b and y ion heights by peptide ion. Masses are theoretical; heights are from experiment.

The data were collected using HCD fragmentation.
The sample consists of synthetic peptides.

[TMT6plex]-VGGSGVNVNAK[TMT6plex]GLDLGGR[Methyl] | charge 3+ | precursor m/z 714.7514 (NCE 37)
'189.135' '0.18' = y1
'246.156' '0.02' = y2
'303.178' '0.07' = y3
'329.239' '0.30' = b1
'386.260' '0.08' = b2
'416.262' '1.00' = y4
'443.282' '0.06' = b3
'529.830' '0.05' = y8²⁺
'530.314' '0.09' = b4
'531.289' '0.08' = y5
'565.348' '0.08' = y9²⁺
'587.335' '0.21' = b5
'622.370' '0.08' = y10²⁺
'644.373' '0.03' = y6
'671.904' '0.04' = y11²⁺
'686.403' '0.15' = b6
'701.394' '0.18' = y7
'721.430' '0.13' = b11²⁺
'728.925' '0.07' = y12²⁺
'749.941' '0.05' = b12²⁺
'800.446' '0.20' = b7
'806.483' '0.05' = b13²⁺
'806.970' '0.08' = y14²⁺
'850.486' '0.03' = y15²⁺
'863.996' '0.34' = b14²⁺
'878.997' '0.03' = y16²⁺
'899.515' '0.13' = b8
'907.508' '0.18' = y17²⁺
'920.538' '0.02' = b15²⁺
'949.049' '0.04' = b16²⁺
'977.560' '0.05' = b17²⁺
'1013.558' '0.03' = b9
'1058.652' '0.04' = y8
'1084.595' '0.03' = b10
'1129.689' '0.04' = y9
'1243.732' '0.05' = y10
'1456.843' '0.02' = y12
'1756.987' '0.02' = y16

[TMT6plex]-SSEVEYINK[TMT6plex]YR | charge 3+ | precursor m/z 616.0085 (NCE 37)
'175.119' '0.71' = y1
'317.202' '0.13' = b1
'338.182' '0.05' = y2
'404.234' '0.08' = b2
'405.245' '0.03' = y4²⁺
'533.277' '0.47' = b3
'543.319' '0.45' = y6²⁺
'607.840' '0.08' = y7²⁺
'632.345' '0.37' = b4
'657.374' '0.21' = y8²⁺
'695.440' '0.08' = y3
'721.896' '0.08' = y9²⁺
'754.922' '0.16' = b9²⁺
'761.388' '1.00' = b5
'765.412' '0.21' = y10²⁺
'809.483' '0.29' = y4
'836.453' '0.37' = b10²⁺
'922.567' '0.08' = y5
'924.451' '0.39' = b6
'1037.535' '0.08' = b7
'1085.630' '0.16' = y6
'1214.673' '0.11' = y7
'1313.741' '0.08' = y8

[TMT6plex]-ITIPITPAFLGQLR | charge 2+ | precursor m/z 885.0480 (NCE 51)
'175.119' '0.33' = y1
'288.203' '0.05' = y2
'343.254' '1.00' = b1
'444.302' '0.72' = b2
'473.283' '0.07' = y4
'557.386' '0.30' = b3
'586.367' '0.04' = y5
'654.439' '0.02' = b4
'733.436' '0.02' = y6
'767.523' '0.04' = b5
'804.473' '0.01' = y7
'868.570' '0.02' = b6
'901.525' '0.04' = y8
'1212.710' '0.02' = y11

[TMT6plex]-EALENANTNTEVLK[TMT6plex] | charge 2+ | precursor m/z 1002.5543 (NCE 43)
'359.213' '1.00' = b1
'376.276' '0.69' = y1
'430.250' '0.96' = b2
'489.360' '0.38' = y2
'543.334' '0.50' = b3
'588.428' '0.18' = y3
'672.377' '0.46' = b4
'717.471' '0.07' = y4
'786.419' '0.37' = b5
'818.518' '0.07' = y5
'857.457' '0.17' = b6
'932.561' '0.03' = y6
'971.500' '0.11' = b7
'1033.609' '0.02' = y7
'1072.547' '0.04' = b8
'1186.590' '0.03' = b9
'1287.638' '0.02' = b10
'1416.680' '0.02' = b11

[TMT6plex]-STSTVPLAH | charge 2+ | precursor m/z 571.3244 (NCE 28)
'156.077' '0.80' = y1
'227.114' '0.29' = y2
'317.202' '0.01' = b1
'340.198' '0.02' = y3
'418.250' '0.01' = b2
'437.251' '0.36' = y4
'505.282' '0.02' = b3
'606.330' '0.22' = b4
'705.398' '1.00' = b5
'802.451' '0.05' = b6
'915.535' '0.35' = b7
'986.572' '0.62' = b8

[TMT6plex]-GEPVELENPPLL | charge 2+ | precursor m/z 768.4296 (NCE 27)
'342.239' '0.07' = y3
'416.234' '0.05' = b2
'439.292' '1.00' = y4
'553.334' '0.07' = y5
'612.355' '0.06' = b4
'741.398' '0.13' = b5
'854.482' '0.09' = b6
'983.525' '0.22' = b7
'1097.568' '0.73' = b8

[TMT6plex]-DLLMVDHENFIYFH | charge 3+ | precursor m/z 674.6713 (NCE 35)
'156.077' '1.00' = y1
'303.145' '0.19' = y2
'345.197' '0.06' = b1
'458.281' '0.07' = b2
'466.208' '0.07' = y3
'527.284' '0.13' = b7²⁺
'553.756' '0.08' = y8²⁺
'571.365' '0.20' = b3
'591.805' '0.23' = b8²⁺
'648.826' '0.64' = b9²⁺
'702.406' '0.25' = b4
'722.361' '0.66' = b10²⁺
'778.903' '0.07' = b11²⁺
'801.474' '0.09' = b5
'860.434' '0.07' = b12²⁺
'916.501' '0.35' = b6

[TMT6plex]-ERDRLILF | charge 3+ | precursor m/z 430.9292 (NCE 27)
'166.086' '1.00' = y1
'258.161' '0.12' = b2²⁺
'279.170' '0.25' = y2
'315.674' '0.45' = b3²⁺
'359.213' '0.11' = b1
'393.725' '0.20' = b4²⁺
'450.267' '0.11' = b5²⁺
'466.787' '0.18' = y7²⁺
'506.809' '0.41' = b6²⁺
'563.351' '0.55' = b7²⁺
'630.341' '0.04' = b3
'661.440' '0.18' = y5
'776.466' '0.04' = y6

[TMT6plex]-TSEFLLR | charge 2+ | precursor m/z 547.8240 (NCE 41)
'175.119' '1.00' = y1
'288.203' '0.08' = y2
'331.218' '0.12' = b1
'401.287' '0.04' = y3
'418.250' '0.12' = b2
'547.292' '0.96' = b3
'677.398' '0.04' = y5
'694.361' '0.94' = b4
'764.430' '0.14' = y6
'807.445' '0.33' = b5